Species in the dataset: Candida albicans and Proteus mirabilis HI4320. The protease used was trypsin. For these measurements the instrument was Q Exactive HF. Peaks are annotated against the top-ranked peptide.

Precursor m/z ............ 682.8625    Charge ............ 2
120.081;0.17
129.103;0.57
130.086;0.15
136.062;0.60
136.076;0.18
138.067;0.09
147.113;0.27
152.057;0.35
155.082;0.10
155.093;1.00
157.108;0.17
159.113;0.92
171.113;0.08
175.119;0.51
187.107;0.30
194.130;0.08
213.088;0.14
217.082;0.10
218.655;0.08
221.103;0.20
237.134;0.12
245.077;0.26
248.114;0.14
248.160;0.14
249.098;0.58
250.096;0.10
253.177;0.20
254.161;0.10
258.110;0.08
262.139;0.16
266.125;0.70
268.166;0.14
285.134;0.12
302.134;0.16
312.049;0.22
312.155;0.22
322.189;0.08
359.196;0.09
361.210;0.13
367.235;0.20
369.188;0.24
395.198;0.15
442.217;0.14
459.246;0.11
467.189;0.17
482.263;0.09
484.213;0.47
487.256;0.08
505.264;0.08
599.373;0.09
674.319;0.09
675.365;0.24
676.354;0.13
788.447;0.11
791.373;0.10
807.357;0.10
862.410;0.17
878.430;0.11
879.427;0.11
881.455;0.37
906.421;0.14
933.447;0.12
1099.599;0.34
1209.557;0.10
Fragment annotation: y1 +K = 147.113; y2 +T = 248.160; y4 +QE = 505.264; y6 +GL = 675.365; y7 +I = 788.447; y10 +PDV = 1099.599; b2 +HQ = 266.125; y1-H2O = 129.103; y1-NH3 = 130.086; y3-H2O = 359.196; y4-H2O = 487.256; b2-H2O = 248.114; b2-NH3 = 249.098; internal PDV = 312.155; internal PDVIG = 482.263
Likeliest peptide: HQPDVIGLQETK - almost certain, 99%
Modified residues: none | Theoretical neutral mass: 1363.7096 Da | Mass error: +0.6 ppm | Intensity explained: 27% | Cleavages seen: 6 of 11 | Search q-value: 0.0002 | Precursor neutral mass: 1363.710 Da | Order not fixed by the main ion series: H1-Q2, P3-V5, G7-L8, Q9-E10